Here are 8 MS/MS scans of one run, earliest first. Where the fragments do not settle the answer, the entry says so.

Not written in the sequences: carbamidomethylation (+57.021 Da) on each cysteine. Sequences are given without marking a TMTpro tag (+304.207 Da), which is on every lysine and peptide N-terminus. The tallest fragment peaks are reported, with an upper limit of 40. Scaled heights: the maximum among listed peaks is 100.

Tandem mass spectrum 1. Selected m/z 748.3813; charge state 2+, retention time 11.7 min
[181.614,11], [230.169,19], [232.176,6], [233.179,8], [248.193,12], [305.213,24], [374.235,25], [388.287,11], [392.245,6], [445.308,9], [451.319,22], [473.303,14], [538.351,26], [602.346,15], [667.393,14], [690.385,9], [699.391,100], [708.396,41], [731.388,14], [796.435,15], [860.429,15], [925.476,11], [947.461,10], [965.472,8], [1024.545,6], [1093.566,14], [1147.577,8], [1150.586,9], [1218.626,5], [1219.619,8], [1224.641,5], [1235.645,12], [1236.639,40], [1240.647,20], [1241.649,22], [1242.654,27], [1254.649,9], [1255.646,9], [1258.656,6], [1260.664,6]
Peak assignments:
* 451.319 = y_1
* 538.351 = y_2
* 667.393 = y_3
* 796.435 = y_4
* 925.476 = y_5
* 1024.545 = y_6
* 473.303 = b_2-H3PO4
* 602.346 = b_3-H3PO4
* 731.388 = b_4-H3PO4
* 860.429 = b_5-H3PO4
* 947.461 = b_6-H3PO4
* 699.391 = parent-H3PO4^2+
* 305.213 = intact tag
Putative peptide: S(ph)VEEESK 0.99
Formula: C48[13C]14H105N10[15N]4O25P | Error: +1.1 ppm | Cleavages seen: 6 of 6 | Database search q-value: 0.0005 | Organism: Homo sapiens

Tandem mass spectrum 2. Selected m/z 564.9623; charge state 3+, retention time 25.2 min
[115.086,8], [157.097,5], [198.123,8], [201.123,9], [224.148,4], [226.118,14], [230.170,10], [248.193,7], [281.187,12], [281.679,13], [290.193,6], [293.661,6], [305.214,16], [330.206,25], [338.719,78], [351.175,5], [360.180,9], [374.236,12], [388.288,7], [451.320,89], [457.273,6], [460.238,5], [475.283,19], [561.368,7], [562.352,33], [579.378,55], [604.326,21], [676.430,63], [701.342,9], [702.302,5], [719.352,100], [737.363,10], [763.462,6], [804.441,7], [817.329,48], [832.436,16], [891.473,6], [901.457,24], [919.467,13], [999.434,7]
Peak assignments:
* 451.320 = y_1
* 579.378 = y_2
* 290.193 = y_2^2+
* 676.430 = y_3
* 338.719 = y_3^2+
* 763.462 = y_4
* 702.302 = b_3
* 817.329 = b_4
* 561.368 = y_2-H2O
* 562.352 = y_2-NH3
* 281.679 = y_2-NH3^2+
* 330.206 = y_3-NH3^2+
* 475.283 = b_2-H3PO4
* 604.326 = b_3-H3PO4
* 719.352 = b_4-H3PO4
* 832.436 = b_5-H3PO4
* 919.467 = b_6-H3PO4
* 999.434 = b_6-H2O
* 198.123 = PQ-CO internal
* 201.123 = LS internal
* 226.118 = PQ internal
* 305.214 = intact tag
Putative peptide: S(ph)TEDLSPQK 0.80; alternatively ST(ph)EDLSPQK 0.15
Positional isomers that this scan does not fully resolve.
Organism: Homo sapiens

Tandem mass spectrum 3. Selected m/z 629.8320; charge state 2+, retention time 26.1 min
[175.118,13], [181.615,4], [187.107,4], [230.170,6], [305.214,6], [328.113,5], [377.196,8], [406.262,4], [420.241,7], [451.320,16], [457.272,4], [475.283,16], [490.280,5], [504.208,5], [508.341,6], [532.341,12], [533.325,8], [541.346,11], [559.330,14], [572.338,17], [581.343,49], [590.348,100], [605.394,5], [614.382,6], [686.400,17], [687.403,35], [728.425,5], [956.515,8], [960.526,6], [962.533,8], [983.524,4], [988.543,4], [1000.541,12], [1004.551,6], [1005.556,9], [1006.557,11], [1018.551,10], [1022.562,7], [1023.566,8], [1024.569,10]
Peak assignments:
* 175.118 = y_1
* 377.196 = y_3
* 490.280 = y_4
* 686.400 = y_6
* 406.262 = b_1
* 475.283 = b_2-H3PO4
* 572.338 = b_3-H3PO4
* 305.214 = intact tag
Putative peptide: TS(ph)PVIMAR 0.98
Formula: C45[13C]7H93N12[15N]2O17PS | Error: +1.4 ppm | Cleavages seen: 5 of 7 | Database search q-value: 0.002 | Organism: Homo sapiens

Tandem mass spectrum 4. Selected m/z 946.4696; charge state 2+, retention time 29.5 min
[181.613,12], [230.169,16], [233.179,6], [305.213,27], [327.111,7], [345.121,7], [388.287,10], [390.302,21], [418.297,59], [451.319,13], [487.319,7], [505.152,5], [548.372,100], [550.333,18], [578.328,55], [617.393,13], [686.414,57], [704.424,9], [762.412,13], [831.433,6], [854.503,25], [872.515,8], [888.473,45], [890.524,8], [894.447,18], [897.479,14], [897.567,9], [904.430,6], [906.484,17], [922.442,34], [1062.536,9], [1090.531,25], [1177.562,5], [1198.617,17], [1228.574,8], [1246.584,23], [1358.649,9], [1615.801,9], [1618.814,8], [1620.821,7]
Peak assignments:
* 451.319 = y_1
* 548.372 = y_2
* 418.297 = b_1
* 578.328 = b_2
* 762.412 = b_4
* 922.442 = b_5
* 1090.531 = b_7
* 1177.562 = b_8
* 617.393 = y_3-H3PO4
* 704.424 = y_4-H3PO4
* 872.515 = y_6-H3PO4
* 904.430 = b_5-H2O
* 1246.584 = b_9-H3PO4
* 390.302 = a_1
* 550.333 = a_2
* 894.447 = a_5
* 1062.536 = a_7
* 897.479 = parent-H3PO4^2+
* 327.111 = CPS-H2O internal
* 345.121 = CPS internal
* 505.152 = CPSC internal
* 305.213 = intact tag
Putative peptide: LCPSCPASS(ph)PK 0.99
Formula: C65[13C]14H133N16[15N]4O26PS2 | Error: +0.9 ppm | Cleavages seen: 8 of 10 | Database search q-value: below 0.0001 | Organism: Homo sapiens

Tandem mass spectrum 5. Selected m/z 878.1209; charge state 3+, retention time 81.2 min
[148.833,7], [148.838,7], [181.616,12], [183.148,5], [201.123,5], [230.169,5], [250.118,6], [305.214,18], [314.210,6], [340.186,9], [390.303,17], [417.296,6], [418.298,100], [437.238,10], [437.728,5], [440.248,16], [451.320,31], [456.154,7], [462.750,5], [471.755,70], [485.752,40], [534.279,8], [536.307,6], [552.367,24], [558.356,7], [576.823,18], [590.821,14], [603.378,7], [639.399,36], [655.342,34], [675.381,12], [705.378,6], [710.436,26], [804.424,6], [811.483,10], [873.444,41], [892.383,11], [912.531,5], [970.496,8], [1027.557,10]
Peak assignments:
* 451.320 = y_1
* 552.367 = y_2
* 639.399 = y_3
* 710.436 = y_4
* 811.483 = y_5
* 912.531 = y_6
* 1027.557 = y_7
* 418.298 = b_1
* 675.381 = b_3
* 804.424 = b_4
* 873.444 = b_5-H3PO4
* 970.496 = b_6-H3PO4
* 390.303 = a_1
* 340.186 = PLE internal
* 437.238 = PPLE internal
* 536.307 = PPLEV internal
* 305.214 = intact tag
Putative peptide: IPCES(ph)PPLEVVDTTASTK 0.99
Formula: C99[13C]14H189N22[15N]4O40PS | Error: +1.7 ppm | Cleavages seen: 10 of 17 | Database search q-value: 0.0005 | Organism: Homo sapiens

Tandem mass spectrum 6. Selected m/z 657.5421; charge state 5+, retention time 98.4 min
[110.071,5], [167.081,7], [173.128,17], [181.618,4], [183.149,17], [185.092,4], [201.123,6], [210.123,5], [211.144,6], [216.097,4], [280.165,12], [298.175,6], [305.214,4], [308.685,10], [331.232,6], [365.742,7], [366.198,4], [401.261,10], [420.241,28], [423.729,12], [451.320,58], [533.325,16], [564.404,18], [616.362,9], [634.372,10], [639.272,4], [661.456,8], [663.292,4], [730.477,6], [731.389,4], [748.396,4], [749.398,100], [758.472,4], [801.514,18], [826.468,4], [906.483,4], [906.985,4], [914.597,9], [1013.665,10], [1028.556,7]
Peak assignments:
* 451.320 = y_1
* 564.404 = y_2
* 661.456 = y_3
* 331.232 = y_3^2+
* 420.241 = b_1
* 533.325 = b_2
* 634.372 = b_3
* 749.398 = b_4
* 730.477 = y_4-H3PO4
* 365.742 = y_4-H3PO4^2+
* 801.514 = y_5-H3PO4
* 401.261 = y_5-H3PO4^2+
* 914.597 = y_6-H3PO4
* 1013.665 = y_7-H3PO4
* 826.468 = y_13-H3PO4^2+
* 906.483 = y_14-H3PO4^2+
* 616.362 = b_3-H2O
* 731.389 = b_4-H2O
* 1028.556 = b_7-H2O
* 173.128 = LS-CO internal
* 183.149 = PL-CO internal
* 201.123 = LS internal
* 211.144 = PL internal
* 216.097 = NT internal
* 280.165 = PLS-H2O internal
* 298.175 = PLS internal
* 110.071 = Imm-H
* 305.214 = intact tag
* 906.985 = y_14-H3PO4^2+ isotope
Putative peptide: DITDPLSLNTCTDEGHVVLAS(ph)PLK 0.99
Formula: C127[13C]14H234N31[15N]4O49PS | Error: +1.1 ppm | Cleavages seen: 7 of 23 | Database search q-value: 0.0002 | Organism: Homo sapiens

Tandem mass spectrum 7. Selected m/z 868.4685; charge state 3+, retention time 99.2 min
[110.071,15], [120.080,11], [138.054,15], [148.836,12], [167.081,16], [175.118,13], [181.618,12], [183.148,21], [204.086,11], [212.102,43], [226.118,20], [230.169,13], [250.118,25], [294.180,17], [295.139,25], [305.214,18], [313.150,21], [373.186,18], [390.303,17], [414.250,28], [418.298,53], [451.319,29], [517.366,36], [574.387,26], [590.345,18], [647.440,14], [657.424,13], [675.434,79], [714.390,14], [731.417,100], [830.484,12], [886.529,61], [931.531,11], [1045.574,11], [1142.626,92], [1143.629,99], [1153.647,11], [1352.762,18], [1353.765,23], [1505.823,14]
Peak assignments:
* 175.118 = y_1
* 731.417 = y_6
* 830.484 = y_7
* 931.531 = y_8
* 1045.574 = y_9
* 1142.626 = y_10
* 1352.762 = y_12
* 418.298 = b_1
* 517.366 = b_2
* 574.387 = b_3
* 675.434 = b_4
* 886.529 = b_6
* 714.390 = y_6-NH3
* 657.424 = b_4-H2O
* 1153.647 = b_9-H3PO4
* 390.303 = a_1
* 647.440 = a_4
* 212.102 = PN internal
* 226.118 = PQ internal
* 295.139 = TPN-H2O internal
* 313.150 = TPN internal
* 373.186 = PQF internal
* 120.080 = Imm-F
* 305.214 = intact tag
* 1143.629 = y_10 isotope
* 1353.765 = y_12 isotope
Putative peptide: LVGTPNPST(ph)PLPNTVPQFIAR 0.70; alternatively LVGTPNPS(ph)TPLPNTVPQFIAR 0.25
Positional isomers that this scan does not fully resolve.
Organism: Homo sapiens

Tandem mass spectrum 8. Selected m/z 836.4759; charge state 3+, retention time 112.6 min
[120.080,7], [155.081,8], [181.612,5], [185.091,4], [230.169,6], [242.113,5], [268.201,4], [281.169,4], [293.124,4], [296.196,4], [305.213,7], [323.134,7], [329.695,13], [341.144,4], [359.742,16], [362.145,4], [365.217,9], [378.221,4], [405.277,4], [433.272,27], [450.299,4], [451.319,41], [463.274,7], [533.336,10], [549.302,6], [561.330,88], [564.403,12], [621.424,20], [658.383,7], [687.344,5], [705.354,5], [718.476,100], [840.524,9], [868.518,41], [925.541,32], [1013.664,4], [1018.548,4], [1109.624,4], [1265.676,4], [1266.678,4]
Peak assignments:
* 451.319 = y_1
* 564.403 = y_2
* 621.424 = y_3
* 718.476 = y_4
* 359.742 = y_4^2+
* 433.272 = b_1
* 561.330 = b_2
* 658.383 = b_3
* 868.518 = b_5
* 925.541 = b_6
* 1109.624 = b_8
* 1013.664 = y_7-H3PO4
* 1265.676 = b_10-H2O
* 405.277 = a_1
* 533.336 = a_2
* 840.524 = a_5
* 155.081 = GP internal
* 185.091 = PS internal
* 242.113 = GPS internal
* 365.217 = PPLG internal
* 549.302 = PPLGPS internal
* 305.213 = intact tag
* 1266.678 = b_10-H2O isotope
Putative peptide: QQPPLGPSSSLLS(ph)LPGLK 0.80; alternatively QQPPLGPSSS(ph)LLSLPGLK 0.10; alternatively QQPPLGPSS(ph)SLLSLPGLK 0.10
Positional isomers that this scan does not fully resolve.
Organism: Homo sapiens

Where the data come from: Sample source (organism): Homo sapiens. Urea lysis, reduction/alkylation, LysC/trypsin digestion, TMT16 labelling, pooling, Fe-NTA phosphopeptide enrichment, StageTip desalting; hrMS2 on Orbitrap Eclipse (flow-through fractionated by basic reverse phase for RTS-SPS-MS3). The sample: strain: RPE1; material: cells; tmt mix: wild type and Cdh1 mutant, barasertib and untreated. Enzyme: trypsin. Tandem mass spectra were obtained on Orbitrap Eclipse by means of HCD fragmentation.